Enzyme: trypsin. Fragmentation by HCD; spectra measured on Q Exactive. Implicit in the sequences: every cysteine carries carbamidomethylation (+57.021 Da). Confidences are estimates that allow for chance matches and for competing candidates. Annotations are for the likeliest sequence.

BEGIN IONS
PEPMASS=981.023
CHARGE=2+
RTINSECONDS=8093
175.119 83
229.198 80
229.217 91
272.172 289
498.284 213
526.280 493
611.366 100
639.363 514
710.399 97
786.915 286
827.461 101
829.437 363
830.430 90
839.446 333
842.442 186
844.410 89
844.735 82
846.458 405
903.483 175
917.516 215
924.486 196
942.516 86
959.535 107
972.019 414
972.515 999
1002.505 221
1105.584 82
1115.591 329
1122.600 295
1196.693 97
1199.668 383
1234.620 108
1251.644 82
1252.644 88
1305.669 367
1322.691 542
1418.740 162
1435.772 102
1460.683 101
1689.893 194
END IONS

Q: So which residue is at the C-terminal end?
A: R, arginine.

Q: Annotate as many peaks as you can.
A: 972.515 = precursor-NH3^2 | 1322.691 = y11 | 639.363 = b5 | 526.280 = b4 | 972.019 = precursor-H2O^2 | 846.458 = y7 | 1305.669 = y11-NH3 | 829.437 = y7-NH3 | 839.446 = b7 | 1115.591 = b9 | 1122.600 = y9 | 272.172 = y2 | 786.915 = y13^2 | 1002.505 = b8 | 498.284 = a4 | 924.486 = y15^2 | 1689.893 = b14 | 842.442 = y14-NH3^2 | 1418.740 = y12-NH3 | 1234.620 = y10-NH3 | 959.535 = y8 | 1435.772 = y12 | 611.366 = a5 | 710.399 = b6 | 1252.644 = y10 M+1 | 942.516 = y8-NH3 | 175.119 = y1 | 1251.644 = y10 | 1105.584 = y9-NH3

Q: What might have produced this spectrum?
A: LFQHIAEYLPSYARPR - 99%

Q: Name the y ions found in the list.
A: y1, y2, y7, y8, y9, y10, y11, y12, y13 and y15.

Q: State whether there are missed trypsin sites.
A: No, none.

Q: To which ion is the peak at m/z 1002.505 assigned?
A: m/z 1002.505 is b8: the first 8 residues (LFQHIAEY), charge 1+.

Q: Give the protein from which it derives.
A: Long-chain fatty acid transport protein 2 (Slc27a2, O35488), residues 542 to 557.